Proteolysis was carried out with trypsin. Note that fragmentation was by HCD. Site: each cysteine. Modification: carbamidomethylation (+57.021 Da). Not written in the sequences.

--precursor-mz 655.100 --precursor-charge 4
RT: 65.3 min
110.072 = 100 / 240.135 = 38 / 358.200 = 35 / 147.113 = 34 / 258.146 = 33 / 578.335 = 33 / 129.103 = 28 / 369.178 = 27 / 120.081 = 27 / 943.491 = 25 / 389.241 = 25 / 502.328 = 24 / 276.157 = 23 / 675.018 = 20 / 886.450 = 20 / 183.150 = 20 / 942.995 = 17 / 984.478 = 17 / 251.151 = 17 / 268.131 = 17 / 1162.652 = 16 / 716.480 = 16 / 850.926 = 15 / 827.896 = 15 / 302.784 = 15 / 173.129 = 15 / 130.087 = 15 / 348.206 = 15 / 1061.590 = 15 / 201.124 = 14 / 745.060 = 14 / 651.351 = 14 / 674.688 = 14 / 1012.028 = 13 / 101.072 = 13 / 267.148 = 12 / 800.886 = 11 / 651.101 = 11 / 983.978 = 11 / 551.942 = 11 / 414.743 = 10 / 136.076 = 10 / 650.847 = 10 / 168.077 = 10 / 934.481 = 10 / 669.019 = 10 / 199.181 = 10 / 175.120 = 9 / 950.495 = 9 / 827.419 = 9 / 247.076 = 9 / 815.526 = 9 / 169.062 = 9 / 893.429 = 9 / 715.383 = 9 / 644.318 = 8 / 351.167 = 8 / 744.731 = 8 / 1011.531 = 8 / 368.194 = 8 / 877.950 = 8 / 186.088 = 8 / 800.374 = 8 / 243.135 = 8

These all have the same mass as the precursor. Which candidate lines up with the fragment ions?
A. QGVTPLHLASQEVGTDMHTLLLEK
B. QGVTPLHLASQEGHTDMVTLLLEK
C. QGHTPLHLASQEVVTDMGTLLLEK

Answer: B

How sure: 0.99
Interpreted peaks:
- 101.07: a1
- 110.07: immonium H
- 129.10: y1-18
- 130.09: y1-17
- 147.11: y1
- 168.08: b2-18
- 169.06: b2-17
- 173.13: internal VT-28
- 186.09: b2
- 201.12: internal VT
- 243.14: internal LE
- 247.08: internal DM
- 251.15: internal LH
- 258.15: y2-18
- 267.15: b3-18
- 268.13: b3-17
- 276.16: y2
- 348.21: internal PLH
- 358.20: b7-18^2
- 368.19: b4-18
- 369.18: b4-17
- 389.24: y3
- 414.74: b8-18^2
- 502.33: y4
- 578.34: b6-18
- 650.85: parent-17^4
- 651.10: parent-17^4 iso1
- 651.35: parent-17^4 iso2
- 674.69: y18^3
- 675.02: y18^3 iso1
- 715.38: b7-18
- 744.73: y20^3
- 745.06: y20^3 iso1
- 815.53: y7
- 827.90: b16-17^2
- 850.93: y15^2
- 877.95: y16-17^2
- 886.45: y16^2
- 893.43: b17-17^2
- 934.48: y17-17^2
- 943.00: y17^2
- 943.49: y17^2 iso1
- 1011.53: y18^2
- 1012.03: y18^2 iso1
- 1061.59: y9
- 1162.65: y10